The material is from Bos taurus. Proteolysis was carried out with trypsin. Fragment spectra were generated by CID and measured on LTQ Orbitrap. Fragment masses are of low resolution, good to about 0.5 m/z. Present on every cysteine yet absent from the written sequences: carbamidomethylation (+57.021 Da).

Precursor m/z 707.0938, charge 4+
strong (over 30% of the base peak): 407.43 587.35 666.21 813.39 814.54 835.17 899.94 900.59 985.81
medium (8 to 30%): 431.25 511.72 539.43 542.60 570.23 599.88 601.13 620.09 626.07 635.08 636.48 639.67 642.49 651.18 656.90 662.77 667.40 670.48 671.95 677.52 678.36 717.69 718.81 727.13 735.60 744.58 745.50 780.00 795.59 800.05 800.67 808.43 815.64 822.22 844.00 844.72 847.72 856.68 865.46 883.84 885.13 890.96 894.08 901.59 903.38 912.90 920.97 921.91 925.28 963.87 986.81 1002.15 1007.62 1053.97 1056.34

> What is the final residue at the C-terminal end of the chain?
K, lysine.

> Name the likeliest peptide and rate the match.
KSEEQIGETHETTKLETAPESHSEK (firm)

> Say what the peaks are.
407.43 y7++, 587.35 y5+, 635.08 b11++, 678.36 y12++, 800.05 b14++, 813.39 y7+, 814.54 y7+ isotope, 844.00 y15++, 856.68 b15++, 899.94 y24+++, 920.97 b16++, 985.81 y9+, 986.81 y9+ isotope, 1056.34 y19++

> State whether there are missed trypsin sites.
The peptide has 2, after K1 and K14.

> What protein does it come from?
Ankyrin 2 (ANK2, A0AAA9T728), residues 2301 to 2325.

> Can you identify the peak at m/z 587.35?
Peak m/z 587.35 -> y5+: the last 5 residues (SHSEK), charge 1+.